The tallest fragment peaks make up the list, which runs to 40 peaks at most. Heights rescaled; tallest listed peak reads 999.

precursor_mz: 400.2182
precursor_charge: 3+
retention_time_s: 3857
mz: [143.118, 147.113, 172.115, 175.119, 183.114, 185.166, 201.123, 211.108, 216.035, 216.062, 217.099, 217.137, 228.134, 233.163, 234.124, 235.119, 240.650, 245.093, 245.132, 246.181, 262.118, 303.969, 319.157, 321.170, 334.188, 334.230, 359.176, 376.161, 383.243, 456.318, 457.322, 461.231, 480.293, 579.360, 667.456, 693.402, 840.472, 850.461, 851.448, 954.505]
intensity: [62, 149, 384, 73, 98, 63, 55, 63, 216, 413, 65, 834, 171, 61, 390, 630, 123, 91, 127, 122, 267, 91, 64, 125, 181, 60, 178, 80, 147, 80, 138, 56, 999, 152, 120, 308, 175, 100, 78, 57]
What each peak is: y1 147.11, a2 217.14, internal LN 228.13, internal NF-CO 234.12, internal PH 235.12, y4 2+ 240.65, b2 245.13, y2 246.18, internal NF 262.12, internal VPH 334.19, b3 359.18, internal NFN 376.16, y3 383.24, y4 480.29, y5 579.36, y6 693.40, y7 840.47, y8 954.51
Assignment: MLNFNVPHVK, 0.99
Elemental formula: C55H87N15O13S; Calculated monoisotopic mass: 1197.6328 Da; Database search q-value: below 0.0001; From protein: Sec1 family domain-containing protein 1 (SCFD1, A0AAA9RXC4); Residues: 25-34; Taxon: Bos taurus; Neutral mass: 1197.633 Da

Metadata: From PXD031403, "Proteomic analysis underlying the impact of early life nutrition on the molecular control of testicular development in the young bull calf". The sample was prepared from Bos taurus. Sample conditions: material: testes parenchyma. Digest: trypsin. Fragmentation: HCD; instrument: Q Exactive.